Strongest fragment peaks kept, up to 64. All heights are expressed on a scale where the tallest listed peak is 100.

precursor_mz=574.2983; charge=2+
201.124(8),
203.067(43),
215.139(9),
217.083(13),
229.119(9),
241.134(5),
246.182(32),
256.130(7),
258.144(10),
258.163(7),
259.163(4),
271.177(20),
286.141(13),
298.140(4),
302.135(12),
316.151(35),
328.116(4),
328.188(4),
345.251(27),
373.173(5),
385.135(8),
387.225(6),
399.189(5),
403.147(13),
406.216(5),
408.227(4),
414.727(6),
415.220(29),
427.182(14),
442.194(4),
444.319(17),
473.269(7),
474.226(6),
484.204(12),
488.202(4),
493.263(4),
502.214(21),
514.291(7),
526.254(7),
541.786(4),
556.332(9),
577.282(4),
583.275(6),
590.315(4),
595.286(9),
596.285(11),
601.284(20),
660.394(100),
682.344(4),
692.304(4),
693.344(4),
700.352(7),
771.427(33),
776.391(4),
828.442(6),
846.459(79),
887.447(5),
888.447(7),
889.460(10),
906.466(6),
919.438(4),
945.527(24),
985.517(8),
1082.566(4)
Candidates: {"SDVE(cam)SEVVVK": "strong"}
Precursor error: +4.5 ppm | Explained intensity: 65% | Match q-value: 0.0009 | From protein: Arylphorin (LOC113516268, Q24995) | Location: 520-529 | Species: Galleria mellonella
Assignments:
246.182: y(2)
345.251: y(3)
444.319: y(4)
660.394: y(6)
846.459: y(7)
945.527: y(8)
473.269: y(8)^2
203.067: b(2)
302.135: b(3)
488.202: b(4)
556.332: y(5)-17
828.442: y(7)-18
414.727: y(7)-18^2
415.220: y(7)-17^2
201.124: int(EV-28)
217.083: int(SE)
229.119: int(EV)
258.144: int(VE(cam)-28)
286.141: int(VE(cam))
298.140: int(SEV-18)
316.151: int(SEV)
328.188: int(EVV)
373.173: int(VE(cam)S)
385.135: int(E(cam)SE-18)
403.147: int(E(cam)SE)
502.214: int(VE(cam)SE)

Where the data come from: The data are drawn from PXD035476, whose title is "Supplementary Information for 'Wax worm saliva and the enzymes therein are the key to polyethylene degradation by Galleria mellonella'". The sample analysed here came from Galleria mellonella. Sample details: material: saliva; time: larva; medium: beeswax. Proteolysis: trypsin. Instrument: Q Exactive HF.